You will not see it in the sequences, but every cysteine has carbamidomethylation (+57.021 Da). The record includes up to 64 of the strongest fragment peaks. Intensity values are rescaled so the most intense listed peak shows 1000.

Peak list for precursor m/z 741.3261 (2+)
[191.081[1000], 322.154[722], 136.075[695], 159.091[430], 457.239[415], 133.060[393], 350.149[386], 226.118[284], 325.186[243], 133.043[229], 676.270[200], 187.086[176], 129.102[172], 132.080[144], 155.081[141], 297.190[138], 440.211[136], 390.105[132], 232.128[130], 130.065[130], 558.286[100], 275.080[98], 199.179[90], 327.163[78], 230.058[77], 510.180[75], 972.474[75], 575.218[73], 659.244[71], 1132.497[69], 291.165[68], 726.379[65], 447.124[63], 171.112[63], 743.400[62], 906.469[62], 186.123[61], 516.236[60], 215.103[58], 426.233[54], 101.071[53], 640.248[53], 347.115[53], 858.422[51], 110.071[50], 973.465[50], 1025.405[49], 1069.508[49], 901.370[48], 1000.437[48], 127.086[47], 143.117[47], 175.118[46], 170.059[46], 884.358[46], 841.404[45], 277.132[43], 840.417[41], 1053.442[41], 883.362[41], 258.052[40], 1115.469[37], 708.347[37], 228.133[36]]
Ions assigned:
* 133.060 = y1 +N
* 232.128 = y2 +V
* 457.239 = y5 +PGA
* 558.286 = y6 +T
* 743.400 = y8 +GK
* 858.422 = y9 +D
* 972.474 = y10 +N
* 1132.497 = y11 +C
* 350.149 = b2 +YW
* 510.180 = b3 +C
* 1025.405 = b8
* 215.103 = y2-NH3
* 440.211 = y5-NH3
* 726.379 = y8-NH3
* 840.417 = y9-H2O
* 841.404 = y9-NH3
* 1115.469 = y11-NH3
* 322.154 = a2
* 127.086 = int PG-CO
* 143.117 = int AV-CO
* 155.081 = int PG
* 171.112 = int AV
* 186.123 = int GK
* 226.118 = int PGA
* 228.133 = int GAV
* 275.080 = int CN
* 325.186 = int PGAV
* 327.163 = int TPGA
* 347.115 = int WC
* 390.105 = int CND
* 447.124 = int CNDG
* 133.043 = Imm-C(cam)
* 136.075 = Imm-Y
* 159.091 = Imm-W
First choice: YWCNDGKTPGAVN
Posterior probability: 0.99
Theoretical neutral mass: 1480.6405 Da; Mass error: -1.9 ppm; Cleavages seen: 8 of 12; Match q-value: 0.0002; From protein: Lysozyme C (LYZ, P61626); Neutral mass: 1480.638 Da; Termini: one end was not made by the enzyme; Residues whose order the peaks leave open: Y1-W2, G6-K7, P9-A11

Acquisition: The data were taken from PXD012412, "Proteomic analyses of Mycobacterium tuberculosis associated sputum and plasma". The study covers Mycobacterium tuberculosis and Homo sapiens. Proteins digested by filter-aided sample preparation (FASP) with trypsin; shotgun LC-MS/MS on an Ultimate 3000 nano-LC coupled to a Q Exactive mass spectrometer, data-dependent acquisition. Sample conditions: extract: FASP tryptic digest. Cleaved with trypsin. The mass spectrometer used was Q Exactive, with HCD as the fragmentation method.